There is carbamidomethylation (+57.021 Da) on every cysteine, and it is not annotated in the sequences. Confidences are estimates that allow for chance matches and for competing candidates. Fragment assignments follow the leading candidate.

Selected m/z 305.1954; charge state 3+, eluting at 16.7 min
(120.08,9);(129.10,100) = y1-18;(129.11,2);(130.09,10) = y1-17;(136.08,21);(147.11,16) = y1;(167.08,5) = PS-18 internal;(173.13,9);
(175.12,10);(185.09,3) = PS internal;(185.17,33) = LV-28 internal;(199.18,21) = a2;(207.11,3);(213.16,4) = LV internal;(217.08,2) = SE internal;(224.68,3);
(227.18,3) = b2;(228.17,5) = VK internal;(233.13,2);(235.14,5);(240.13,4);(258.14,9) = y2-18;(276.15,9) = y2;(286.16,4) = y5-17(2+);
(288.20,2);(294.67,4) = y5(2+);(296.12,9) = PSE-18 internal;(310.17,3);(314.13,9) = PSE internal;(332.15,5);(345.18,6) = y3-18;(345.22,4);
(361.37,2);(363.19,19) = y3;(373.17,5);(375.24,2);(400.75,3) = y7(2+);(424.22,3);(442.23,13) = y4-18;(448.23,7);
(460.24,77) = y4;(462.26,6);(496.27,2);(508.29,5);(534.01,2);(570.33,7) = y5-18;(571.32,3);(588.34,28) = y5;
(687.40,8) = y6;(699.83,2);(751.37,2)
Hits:
- LLVKPSEK	0.99
Mods: none; Backbone bonds with an ion: 7 of 7; From protein: Platelet glycoprotein 4 (CD36, P16671); Protein positions: 391-398; Organism: Homo sapiens; Neutral mass: 912.564 Da; Cleavage: one end was not made by the enzyme; Order not shown by the fragments: none

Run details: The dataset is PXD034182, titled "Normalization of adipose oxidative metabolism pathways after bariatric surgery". Taxon: Homo sapiens. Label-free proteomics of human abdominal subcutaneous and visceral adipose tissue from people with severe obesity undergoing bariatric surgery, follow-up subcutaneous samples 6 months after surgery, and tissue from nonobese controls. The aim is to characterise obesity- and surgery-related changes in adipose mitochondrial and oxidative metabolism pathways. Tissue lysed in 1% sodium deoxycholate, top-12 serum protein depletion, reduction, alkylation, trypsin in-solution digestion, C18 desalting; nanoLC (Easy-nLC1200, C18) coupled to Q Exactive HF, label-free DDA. Sample details: material: subcutaneous abdominal adipose tissue; clinical group: morbid obesity; time: baseline (at surgery). Digest: trypsin. Mass spectrometer Q Exactive HF, fragmentation HCD.